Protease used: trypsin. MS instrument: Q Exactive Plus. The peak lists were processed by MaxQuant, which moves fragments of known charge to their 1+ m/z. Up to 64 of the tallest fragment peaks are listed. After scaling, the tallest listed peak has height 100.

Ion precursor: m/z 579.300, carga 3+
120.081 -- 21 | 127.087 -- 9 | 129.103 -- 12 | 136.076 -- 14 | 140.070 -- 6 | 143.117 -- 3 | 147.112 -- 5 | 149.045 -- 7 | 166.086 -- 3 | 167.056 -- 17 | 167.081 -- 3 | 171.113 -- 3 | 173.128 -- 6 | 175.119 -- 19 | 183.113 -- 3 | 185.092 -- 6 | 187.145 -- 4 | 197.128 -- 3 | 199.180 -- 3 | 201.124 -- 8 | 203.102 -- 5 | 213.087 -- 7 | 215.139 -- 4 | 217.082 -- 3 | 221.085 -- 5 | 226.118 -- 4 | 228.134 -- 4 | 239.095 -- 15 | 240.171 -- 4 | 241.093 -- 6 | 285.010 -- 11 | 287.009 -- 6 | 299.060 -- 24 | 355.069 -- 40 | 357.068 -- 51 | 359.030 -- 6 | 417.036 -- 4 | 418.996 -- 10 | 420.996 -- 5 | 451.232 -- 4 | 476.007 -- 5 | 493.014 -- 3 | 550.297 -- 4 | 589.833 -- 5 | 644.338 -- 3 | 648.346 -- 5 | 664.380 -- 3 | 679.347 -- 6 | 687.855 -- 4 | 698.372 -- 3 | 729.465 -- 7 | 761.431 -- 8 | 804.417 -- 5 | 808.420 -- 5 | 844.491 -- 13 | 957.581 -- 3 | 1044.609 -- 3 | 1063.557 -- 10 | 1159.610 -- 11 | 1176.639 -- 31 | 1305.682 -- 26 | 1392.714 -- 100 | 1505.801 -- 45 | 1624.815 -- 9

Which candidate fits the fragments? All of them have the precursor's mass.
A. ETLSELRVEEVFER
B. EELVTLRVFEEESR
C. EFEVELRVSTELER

ETLSELRVEEVFER, listed as A. The matched b and y ions number 10 for A, 1 for B and 1 for C.

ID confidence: 99%
Assignments: 120.081 F immonium, 173.128 internal LS-CO, 175.119 y1, 183.113 internal LS-H2O, 187.145 internal TL-CO, 197.128 internal TL-H2O, 201.124 internal LS, 203.102 a2, 213.087 b2-H2O, 215.139 internal TL, 217.082 internal SE, 226.118 y3++, 451.232 y3, 550.297 y4, 644.338 y10-H2O++, 679.347 y5, 687.855 y11-H2O++, 1063.557 y8, 1159.610 y9-NH3, 1176.639 y9, 1305.682 y10, 1392.714 y11, 1505.801 y12